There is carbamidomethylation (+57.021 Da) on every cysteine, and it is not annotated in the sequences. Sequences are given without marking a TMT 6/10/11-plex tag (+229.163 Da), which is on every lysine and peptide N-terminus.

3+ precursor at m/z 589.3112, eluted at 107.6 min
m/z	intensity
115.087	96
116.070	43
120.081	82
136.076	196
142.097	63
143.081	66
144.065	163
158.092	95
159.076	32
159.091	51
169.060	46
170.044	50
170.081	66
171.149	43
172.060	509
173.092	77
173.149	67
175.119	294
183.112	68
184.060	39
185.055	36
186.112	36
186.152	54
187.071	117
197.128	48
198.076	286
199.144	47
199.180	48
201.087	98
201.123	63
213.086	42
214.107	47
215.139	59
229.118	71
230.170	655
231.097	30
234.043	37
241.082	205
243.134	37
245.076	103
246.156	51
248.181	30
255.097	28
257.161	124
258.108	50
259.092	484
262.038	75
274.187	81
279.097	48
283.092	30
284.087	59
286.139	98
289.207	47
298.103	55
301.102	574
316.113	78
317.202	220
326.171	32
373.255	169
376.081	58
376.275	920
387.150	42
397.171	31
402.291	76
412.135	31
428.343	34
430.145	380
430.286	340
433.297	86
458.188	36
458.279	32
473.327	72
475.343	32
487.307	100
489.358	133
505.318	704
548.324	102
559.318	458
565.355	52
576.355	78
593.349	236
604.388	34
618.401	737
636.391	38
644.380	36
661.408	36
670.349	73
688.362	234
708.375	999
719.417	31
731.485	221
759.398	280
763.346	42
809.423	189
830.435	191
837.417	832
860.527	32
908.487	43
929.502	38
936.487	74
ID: SLYDEVAAQ(deam)GEVVR
Certainty: 99%
Calculated mass: 1764.9097 Da; Share of listed intensity explained: 43%; Protein match: Bifunctional glutamate/proline--tRNA ligase (EPRS1, P07814); Protein positions: 825-838; Protein's organism: Homo sapiens; Neutral mass: 1764.912 Da; Stretches of unproven order: G10-E11
Ion assignments: y1 175.12; y2 274.19; y3 373.26; y5 559.32; y6 688.36; y7 759.40; y8 830.44; y9 929.50; b1 317.20; b2 430.29; b3 593.35; b4 708.38; b5 837.42; b6 936.49; y1-NH3 158.09; y2-NH3 257.16; y6-H2O 670.35; a1 289.21; a2 402.29; a3 565.36; a5 809.42; a6 908.49; internal AQ(deam)G 258.11; internal GEV 286.14; internal Q(deam)GE-H2O 298.10; internal Q(deam)GE 316.11; internal AQ(deam)GE 387.15; immonium Y 136.08; cleaved tag 230.17

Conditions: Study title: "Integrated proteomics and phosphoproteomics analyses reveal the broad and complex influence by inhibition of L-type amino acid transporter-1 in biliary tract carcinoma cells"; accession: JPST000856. The sample derives from Homo sapiens. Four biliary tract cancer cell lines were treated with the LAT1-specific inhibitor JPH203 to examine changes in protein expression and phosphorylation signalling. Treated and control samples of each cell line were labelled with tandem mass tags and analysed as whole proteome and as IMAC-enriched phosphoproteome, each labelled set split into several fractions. Proteolytic enzyme: trypsin. These spectra were measured on Q Exactive.